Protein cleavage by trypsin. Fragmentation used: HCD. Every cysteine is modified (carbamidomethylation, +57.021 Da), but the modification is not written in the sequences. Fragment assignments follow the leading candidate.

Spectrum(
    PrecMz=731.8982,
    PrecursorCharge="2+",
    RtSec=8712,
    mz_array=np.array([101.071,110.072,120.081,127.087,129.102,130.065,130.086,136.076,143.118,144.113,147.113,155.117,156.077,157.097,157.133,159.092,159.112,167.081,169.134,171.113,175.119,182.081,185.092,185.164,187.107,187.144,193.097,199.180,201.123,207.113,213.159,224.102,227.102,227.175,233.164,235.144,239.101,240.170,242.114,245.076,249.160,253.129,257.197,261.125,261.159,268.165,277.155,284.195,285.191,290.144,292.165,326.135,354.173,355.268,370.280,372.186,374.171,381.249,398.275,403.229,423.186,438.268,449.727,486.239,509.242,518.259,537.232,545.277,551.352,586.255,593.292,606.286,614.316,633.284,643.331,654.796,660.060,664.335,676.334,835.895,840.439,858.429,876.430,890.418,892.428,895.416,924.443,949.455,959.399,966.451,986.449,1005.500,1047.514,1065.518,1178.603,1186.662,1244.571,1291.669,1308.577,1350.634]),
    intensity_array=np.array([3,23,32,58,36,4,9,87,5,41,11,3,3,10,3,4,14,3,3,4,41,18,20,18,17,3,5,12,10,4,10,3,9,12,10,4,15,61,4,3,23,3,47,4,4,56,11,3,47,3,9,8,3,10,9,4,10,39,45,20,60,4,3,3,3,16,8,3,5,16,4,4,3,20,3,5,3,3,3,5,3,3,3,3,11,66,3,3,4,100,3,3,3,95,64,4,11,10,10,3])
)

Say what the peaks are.
175.119: y1, 290.144: y2, 403.229: y3, 518.259: y4, 633.284: y5, 895.416: y7, 966.451: y8, 1065.518: y9, 1178.603: y10, 285.191: b2, 398.275: b3, 1047.514: y9-H2O, 268.165: b2-NH3, 381.249: b3-NH3, 551.352: b5-NH3, 144.113: a1, 257.197: a2, 370.280: a3, 143.118: internal VA-CO, 171.113: internal VA, 185.164: internal IV-CO, 199.180: internal LI-CO, 213.159: internal IV, 227.175: internal LI, 284.195: internal IVA, 136.076: imm(Y)

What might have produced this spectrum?
(+43.01)-KLIVAYVDDLDR
Chance of being right: 0.95

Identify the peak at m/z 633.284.
The identity of the m/z 633.284 peak is y5: the last 5 residues (DDLDR), charge 1+.

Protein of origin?
Transcription elongation regulator 1 (TCERG1, O14776), residues 1069 to 1080.

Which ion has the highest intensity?
m/z 966.451 is identified as y8, representing the last 8 residues (AYVDDLDR), charge 1+.

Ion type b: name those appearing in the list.
b2 and b3.